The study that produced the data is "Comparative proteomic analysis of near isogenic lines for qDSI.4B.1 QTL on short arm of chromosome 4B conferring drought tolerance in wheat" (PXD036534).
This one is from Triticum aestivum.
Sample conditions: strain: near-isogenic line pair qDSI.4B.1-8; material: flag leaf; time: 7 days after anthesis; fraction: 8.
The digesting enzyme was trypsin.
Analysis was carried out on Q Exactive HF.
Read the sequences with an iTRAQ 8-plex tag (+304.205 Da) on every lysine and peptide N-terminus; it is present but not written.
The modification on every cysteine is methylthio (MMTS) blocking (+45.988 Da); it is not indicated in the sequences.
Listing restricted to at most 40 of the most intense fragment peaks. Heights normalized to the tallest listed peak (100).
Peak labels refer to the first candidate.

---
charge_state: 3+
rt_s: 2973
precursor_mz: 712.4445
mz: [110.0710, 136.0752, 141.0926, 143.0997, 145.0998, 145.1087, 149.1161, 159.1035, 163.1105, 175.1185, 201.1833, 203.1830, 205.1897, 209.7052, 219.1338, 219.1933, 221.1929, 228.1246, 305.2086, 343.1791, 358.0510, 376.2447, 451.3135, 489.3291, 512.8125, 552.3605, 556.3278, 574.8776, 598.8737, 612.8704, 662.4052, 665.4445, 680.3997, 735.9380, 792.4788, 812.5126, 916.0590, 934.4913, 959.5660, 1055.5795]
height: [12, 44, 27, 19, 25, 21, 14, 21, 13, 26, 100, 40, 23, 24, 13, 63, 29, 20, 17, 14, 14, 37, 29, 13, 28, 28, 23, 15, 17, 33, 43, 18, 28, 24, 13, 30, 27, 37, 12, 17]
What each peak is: 451.31 = y1; 552.36 = y2; 665.44 = y3; 812.51 = y4; 512.81 = b4(2+); 556.33 = b5(2+); 612.87 = b6(2+); 662.41 = b7(2+); 735.94 = b8(2+); 792.48 = b9(2+); 305.21 = tag ion
Peptide call: TAKDSLVFLTK (0.98)
Formula: C77[13C]21H167N22[15N]3O26; Monoisotopic mass: 2134.3130 Da; Observed mass: 2134.312 Da; Residues whose order the peaks leave open: T1-D4